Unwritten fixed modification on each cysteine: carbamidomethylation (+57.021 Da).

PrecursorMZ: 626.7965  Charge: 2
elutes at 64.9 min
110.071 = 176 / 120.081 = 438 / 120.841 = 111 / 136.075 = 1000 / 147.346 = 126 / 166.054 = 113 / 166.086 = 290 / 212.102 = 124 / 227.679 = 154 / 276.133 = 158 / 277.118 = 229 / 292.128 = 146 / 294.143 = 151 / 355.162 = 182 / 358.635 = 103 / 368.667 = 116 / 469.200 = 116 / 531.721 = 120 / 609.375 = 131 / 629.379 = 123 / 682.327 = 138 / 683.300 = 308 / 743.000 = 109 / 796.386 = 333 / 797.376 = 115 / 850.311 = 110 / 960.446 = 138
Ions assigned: 166.086 y1 +F, 294.143 y2 +Q, 212.102 b2 +NP, 469.200 b4 +EQ, 683.300 b6 +VD, 796.386 b7 +L, 276.133 y2-H2O, 277.118 y2-NH3, 292.128 internal YQ, 355.162 internal PEQ, 120.081 F immonium, 136.075 Y immonium
Peptide candidates:
1. NPEQVDLYQF, probability 0.99
Theoretical neutral mass: 1251.5772 Da; Intensity explained: 65%; Cleavages seen: 6 of 9; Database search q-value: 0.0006; Species: Homo sapiens; Precursor neutral mass: 1251.578 Da; Peptide ends: one end was not made by the enzyme; Stretches of unproven order: N1-P2, E3-Q4, V5-D6

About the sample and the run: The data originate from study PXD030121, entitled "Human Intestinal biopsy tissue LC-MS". The sample analysed here came from Homo sapiens. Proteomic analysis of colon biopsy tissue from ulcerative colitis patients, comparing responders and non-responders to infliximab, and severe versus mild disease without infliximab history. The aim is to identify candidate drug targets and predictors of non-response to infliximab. Conditions of this sample: material: colon biopsy tissue; clinical group: severe ulcerative colitis; treatment: none (no infliximab history). Protein digestion was performed with trypsin. The spectra come from Orbitrap Exploris 480, and fragmentation was by HCD.